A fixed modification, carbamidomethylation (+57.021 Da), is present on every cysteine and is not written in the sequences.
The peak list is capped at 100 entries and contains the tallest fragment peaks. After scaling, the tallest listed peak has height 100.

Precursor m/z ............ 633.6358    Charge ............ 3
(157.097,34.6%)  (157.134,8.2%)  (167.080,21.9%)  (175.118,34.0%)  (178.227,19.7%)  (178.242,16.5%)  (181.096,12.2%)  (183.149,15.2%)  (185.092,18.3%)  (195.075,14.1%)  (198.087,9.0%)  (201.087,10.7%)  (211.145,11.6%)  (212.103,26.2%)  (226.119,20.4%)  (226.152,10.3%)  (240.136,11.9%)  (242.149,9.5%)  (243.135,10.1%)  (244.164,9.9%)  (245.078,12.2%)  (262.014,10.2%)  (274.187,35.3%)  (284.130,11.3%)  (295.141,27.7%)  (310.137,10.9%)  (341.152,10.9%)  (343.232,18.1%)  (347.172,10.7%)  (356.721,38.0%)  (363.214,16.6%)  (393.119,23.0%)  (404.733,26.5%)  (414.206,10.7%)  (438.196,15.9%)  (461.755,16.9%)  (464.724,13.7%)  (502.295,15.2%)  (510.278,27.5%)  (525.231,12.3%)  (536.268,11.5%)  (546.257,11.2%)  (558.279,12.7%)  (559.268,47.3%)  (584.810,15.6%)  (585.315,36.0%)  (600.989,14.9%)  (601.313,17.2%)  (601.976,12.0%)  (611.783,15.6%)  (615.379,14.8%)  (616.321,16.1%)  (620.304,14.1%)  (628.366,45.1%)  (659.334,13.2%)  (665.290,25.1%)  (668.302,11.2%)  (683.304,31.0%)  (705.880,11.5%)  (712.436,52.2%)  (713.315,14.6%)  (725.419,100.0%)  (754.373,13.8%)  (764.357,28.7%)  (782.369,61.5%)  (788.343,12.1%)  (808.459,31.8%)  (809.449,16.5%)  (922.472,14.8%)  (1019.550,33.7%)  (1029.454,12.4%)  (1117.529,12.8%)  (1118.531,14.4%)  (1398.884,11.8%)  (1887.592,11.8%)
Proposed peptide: SPPDQSAVPNT[Phospho]PPSTPVK (98%)
PTMs: phosphorylation on T11; Formula: C79H128N21O31P; Monoisotopic mass: 1897.8823 Da; Mass error: +1.7 ppm; Source protein: Alpha-adducin (Add1, Q9QYC0); Residues: 600-617; Observed mass: 1897.886 Da; Residues the ladder does not order: S1-P2, P3-Q5, S6-A7, P9-T11, P13-T15, P16-K18
Interpreted peaks: 725.419 y(7); 782.369 b(8); 559.268 y(10)²⁺; 628.366 y(6); 157.097 a(2); 1019.550 y(10)-H3PO4; 808.459 y(8)-H3PO4; 683.304 b(7); 764.357 b(8)-H2O; 510.278 y(10)-H3PO4²⁺; 404.733 y(8)-H3PO4²⁺; 212.103 PN internal; 665.290 b(7)-H2O; 393.119 PNT[Phospho] internal; 167.080 b(2)-H2O; 185.092 b(2); 343.232 y(3); 461.755 y(9)-H3PO4²⁺; 363.214 y(7)²⁺; 438.196 PPDQ internal; 1118.531 y(10) M+1; 754.373 a(8); 1117.529 y(10); 525.231 b(5)

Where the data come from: The sample originates from Mus musculus. Conditions of this sample: strain: C57; material: sensorimotor cortex homogenate; treatment: alpha-synuclein preformed fibrils; time: 3 months post-injection; extract: phosphopeptide enrichment (PolyMAC). Proteins were subjected to digestion with trypsin. Instrument used: Orbitrap Fusion Lumos. Fragmentation used: HCD.